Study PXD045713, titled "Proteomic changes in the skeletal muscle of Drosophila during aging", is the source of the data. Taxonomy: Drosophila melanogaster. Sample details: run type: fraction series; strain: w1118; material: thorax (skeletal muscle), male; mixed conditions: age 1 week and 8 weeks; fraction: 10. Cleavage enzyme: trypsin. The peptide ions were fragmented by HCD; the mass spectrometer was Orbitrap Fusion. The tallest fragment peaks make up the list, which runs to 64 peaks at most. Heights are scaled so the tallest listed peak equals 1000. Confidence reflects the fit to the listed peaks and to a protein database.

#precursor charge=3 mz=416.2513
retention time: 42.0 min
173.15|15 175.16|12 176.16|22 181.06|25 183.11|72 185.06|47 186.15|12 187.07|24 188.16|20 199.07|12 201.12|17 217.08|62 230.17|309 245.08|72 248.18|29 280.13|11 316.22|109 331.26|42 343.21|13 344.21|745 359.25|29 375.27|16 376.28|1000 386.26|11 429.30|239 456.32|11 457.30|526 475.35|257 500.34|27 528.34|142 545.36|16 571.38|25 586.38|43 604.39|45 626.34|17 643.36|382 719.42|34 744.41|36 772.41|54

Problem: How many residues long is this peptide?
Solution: 7 amino acid residues.

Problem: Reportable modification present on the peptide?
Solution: Yes - a TMT 6/10/11-plex tag on the N-terminus and a TMT 6/10/11-plex tag on K7.

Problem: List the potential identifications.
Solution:
* [TMT6plex]-NLADEVK[TMT6plex] [99%]

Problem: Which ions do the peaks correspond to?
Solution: [(187.07, "internal AD"), (217.08, "internal DE-CO"), (230.17, "tag ion"), (245.08, "internal DE"), (316.22, "a1+"), (344.21, "b1+"), (359.25, "y1-NH3+"), (376.28, "y1+"), (429.30, "a2+"), (457.30, "b2+"), (475.35, "y2+"), (500.34, "a3+"), (528.34, "b3+"), (586.38, "y3-H2O+"), (604.39, "y3+"), (626.34, "b4-NH3+"), (643.36, "b4+"), (719.42, "y4+"), (744.41, "a5+"), (772.41, "b5+")]

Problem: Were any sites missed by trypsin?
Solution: Missed cleavages: none.

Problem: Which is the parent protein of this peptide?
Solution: Myosin heavy chain, muscle (Mhc, P05661), residues 1503 to 1509; the same sequence is also encoded elsewhere (other genes: 1).

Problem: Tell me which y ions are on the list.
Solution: y1, y2, y3 and y4.